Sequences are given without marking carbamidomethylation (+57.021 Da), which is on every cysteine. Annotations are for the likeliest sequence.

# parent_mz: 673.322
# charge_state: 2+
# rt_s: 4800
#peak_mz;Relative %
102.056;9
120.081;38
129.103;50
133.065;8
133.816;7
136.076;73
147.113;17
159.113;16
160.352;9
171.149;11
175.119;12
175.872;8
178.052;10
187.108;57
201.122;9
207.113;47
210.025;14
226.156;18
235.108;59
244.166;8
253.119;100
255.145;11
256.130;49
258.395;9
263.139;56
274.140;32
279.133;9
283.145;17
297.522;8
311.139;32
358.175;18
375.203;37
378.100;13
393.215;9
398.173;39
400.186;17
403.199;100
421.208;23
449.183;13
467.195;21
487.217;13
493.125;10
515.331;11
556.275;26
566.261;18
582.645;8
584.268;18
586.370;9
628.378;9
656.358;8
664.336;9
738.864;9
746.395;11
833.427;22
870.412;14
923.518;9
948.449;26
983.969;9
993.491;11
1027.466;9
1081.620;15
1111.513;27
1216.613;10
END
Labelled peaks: {"imm. Y": 136.08, "y1": 175.12, "a2": 207.11, "b2": 235.11, "b3": 398.17, "y4": 515.33, "y9^2+": 556.28, "y5": 586.37, "y6": 746.40, "y7": 833.43, "y8": 948.45, "y9": 1111.51}
Hits:
* AYYDSCANILR - 0.90
Formula: C58H88N16O19S | Matched intensity: 26% | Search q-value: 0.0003 | Protein's organism: Saccharomyces cerevisiae | Residues the ladder does not order: A1-Y2, N8-L10

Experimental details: The origin of the sample is Saccharomyces cerevisiae. Recorded for this sample: treatment: anti-FLAG pull-down (bait Xrn1-FLAG); extract: SDS-PAGE in-gel tryptic digest. Proteins were cut into peptides with trypsin. For these measurements the instrument was Q Exactive and fragmentation was done by HCD.